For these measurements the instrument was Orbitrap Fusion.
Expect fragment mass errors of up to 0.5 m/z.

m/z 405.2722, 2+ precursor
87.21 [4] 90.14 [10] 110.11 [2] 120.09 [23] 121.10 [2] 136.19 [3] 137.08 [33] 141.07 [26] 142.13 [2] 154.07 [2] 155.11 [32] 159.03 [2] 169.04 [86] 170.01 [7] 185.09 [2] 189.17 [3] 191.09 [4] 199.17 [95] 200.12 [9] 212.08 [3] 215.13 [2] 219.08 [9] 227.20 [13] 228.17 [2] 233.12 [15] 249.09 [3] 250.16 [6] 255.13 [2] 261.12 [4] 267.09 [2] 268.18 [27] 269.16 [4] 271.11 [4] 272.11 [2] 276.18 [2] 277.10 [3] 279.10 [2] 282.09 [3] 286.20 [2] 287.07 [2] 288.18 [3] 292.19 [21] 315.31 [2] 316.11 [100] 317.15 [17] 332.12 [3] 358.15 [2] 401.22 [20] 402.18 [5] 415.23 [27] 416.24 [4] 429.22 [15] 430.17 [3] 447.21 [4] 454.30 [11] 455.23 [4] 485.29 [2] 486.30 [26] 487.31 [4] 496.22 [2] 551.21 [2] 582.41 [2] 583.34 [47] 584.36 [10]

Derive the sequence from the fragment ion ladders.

Precursor at m/z 405.2722 and 2+, hence neutral mass 808.530 Da.

y ions read from the C-terminal end; the starting point is water plus a proton (19.018):
y? 155.11: +136.09 = an unresolved gap
y? 268.18: +113.07 = L/I
y? 415.23: +147.05 = F
y? 486.30: +71.07 = A
y? 583.34: +97.04 = P
End of the y ladder to MH+: 226.20 = a gap, perhaps E + P, or L/I + L/I

Combined: <gap 226.20>PAFL<gap 136.09>. These steps give only the mass of each gap. Each L may be isoleucine.

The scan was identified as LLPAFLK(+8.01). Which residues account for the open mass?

226.20 = LL (calculated 226.168)
136.09 = K(+8.01) (calculated 136.109)
Its calculated mass is 808.530 Da, and the precursor gives 808.530.

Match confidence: high
Peak labels: y1 155.11 | y2 268.18 | y3 415.23 | y4 486.30 | y5 583.34 | y5 2+ 292.19 | b2 227.20 | y1-H2O 137.08 | y2-H2O 250.16 | a2 199.17 | imm. F 120.09 | y3 M+1 416.24 | y4 M+1 487.31 | y5 M+1 584.36